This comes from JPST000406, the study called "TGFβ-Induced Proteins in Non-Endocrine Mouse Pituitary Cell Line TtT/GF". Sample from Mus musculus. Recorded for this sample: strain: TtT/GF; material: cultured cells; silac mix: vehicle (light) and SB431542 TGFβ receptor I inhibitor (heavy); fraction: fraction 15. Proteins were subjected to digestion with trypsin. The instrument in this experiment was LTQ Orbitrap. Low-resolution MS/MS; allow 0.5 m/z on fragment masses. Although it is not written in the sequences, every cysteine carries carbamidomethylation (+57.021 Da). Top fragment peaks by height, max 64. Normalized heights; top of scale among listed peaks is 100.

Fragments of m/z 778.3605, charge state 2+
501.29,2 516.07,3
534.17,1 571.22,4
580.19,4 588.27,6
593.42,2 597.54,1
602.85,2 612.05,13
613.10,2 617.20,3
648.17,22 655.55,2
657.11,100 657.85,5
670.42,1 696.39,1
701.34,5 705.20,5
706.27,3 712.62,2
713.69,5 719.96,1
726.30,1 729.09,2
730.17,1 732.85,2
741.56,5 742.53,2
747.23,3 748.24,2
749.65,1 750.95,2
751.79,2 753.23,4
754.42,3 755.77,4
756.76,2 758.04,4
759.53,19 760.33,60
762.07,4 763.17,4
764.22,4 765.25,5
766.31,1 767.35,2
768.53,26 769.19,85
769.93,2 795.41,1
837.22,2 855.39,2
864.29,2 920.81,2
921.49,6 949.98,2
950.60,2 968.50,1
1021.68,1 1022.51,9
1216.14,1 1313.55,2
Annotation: 588.27 (y4), 617.20 (b6-H2O), 648.17 (y11-H2O++), 657.11 (y11++), 701.34 (y5), 769.19 (precursor-H2O++), 864.29 (y6), 921.49 (y7), 950.60 (b9-H2O), 1022.51 (y8)
Best hit: ELPGHTGYLSCCR[Label:13C(6)]
Assignment confidence: 99%
Modified residues: a heavy SILAC label on R13; Calculated monoisotopic mass: 1554.7015 Da; Bond coverage: 6 of 12; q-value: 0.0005; Order not fixed by the main ion series: E1-L2, P3-H5, S10-R13